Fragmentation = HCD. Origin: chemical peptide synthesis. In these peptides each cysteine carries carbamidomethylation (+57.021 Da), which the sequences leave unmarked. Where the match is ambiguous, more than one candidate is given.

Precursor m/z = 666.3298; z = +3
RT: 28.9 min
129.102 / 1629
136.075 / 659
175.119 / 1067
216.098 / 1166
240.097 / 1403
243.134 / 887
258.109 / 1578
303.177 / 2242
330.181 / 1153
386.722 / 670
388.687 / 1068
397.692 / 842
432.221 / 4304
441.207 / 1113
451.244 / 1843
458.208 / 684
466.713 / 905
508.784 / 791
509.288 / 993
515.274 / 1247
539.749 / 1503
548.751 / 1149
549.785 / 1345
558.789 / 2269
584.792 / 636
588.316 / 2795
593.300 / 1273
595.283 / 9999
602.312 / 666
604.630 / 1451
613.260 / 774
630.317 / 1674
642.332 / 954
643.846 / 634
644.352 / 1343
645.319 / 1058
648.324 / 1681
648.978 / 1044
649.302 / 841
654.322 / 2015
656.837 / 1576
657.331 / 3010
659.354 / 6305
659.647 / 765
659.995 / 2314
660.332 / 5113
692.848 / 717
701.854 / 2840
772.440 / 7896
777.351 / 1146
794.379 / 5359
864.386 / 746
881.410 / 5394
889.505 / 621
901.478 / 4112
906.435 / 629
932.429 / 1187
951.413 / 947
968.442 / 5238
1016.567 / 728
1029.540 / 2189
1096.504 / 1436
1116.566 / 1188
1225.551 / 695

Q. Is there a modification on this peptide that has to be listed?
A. The answer is no.

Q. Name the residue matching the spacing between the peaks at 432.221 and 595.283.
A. Observed 163.062, residue mass 163.063, matched to tyrosine (Y).

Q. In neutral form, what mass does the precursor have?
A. Multiplying (m/z − 1.00728) by 3 gives a neutral mass of 1995.968 Da.

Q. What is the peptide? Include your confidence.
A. KTMNLAIEQSSQAYEQR - 0.99

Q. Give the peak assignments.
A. 595.283 y_4, 772.440 b_7, 659.354 b_6, 881.410 y_7, 794.379 y_6, 968.442 y_8, 660.332 precursor-H2O(3+), 432.221 y_3, 901.478 b_8, 657.331 b_12-H2O(2+), 701.854 b_13(2+), 588.316 b_5, 558.789 b_10(2+), 303.177 y_2, 1029.540 b_9, 451.244 b_8(2+), 258.109 EQ internal, 539.749 y_9-H2O(2+), 1096.504 y_9, 240.097 EQ-H2O internal, 549.785 b_10-H2O(2+), 593.300 b_11-H2O(2+), 515.274 b_9(2+), 1116.566 b_10, 216.098 QS internal, 330.181 b_6(2+), 548.751 y_9(2+), 777.351 y_6-NH3, 441.207 y_7(2+), 388.687 y_6-H2O(2+), 175.119 y_1, 642.332 b_6-NH3, 951.413 y_8-NH3, 243.134 IE internal, 397.692 y_6(2+), 864.386 y_7-NH3, 692.848 b_13-H2O(2+), 1225.551 y_10, 458.208 b_4-NH3, 386.722 b_7(2+), 602.312 b_11(2+), 136.075 imm(Y)

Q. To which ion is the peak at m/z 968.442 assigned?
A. m/z 968.442 represents y_8, namely the last 8 residues (SSQAYEQR), charge 1+.

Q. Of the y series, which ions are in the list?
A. y1, y2, y3, y4, y6, y7, y8, y9 and y10.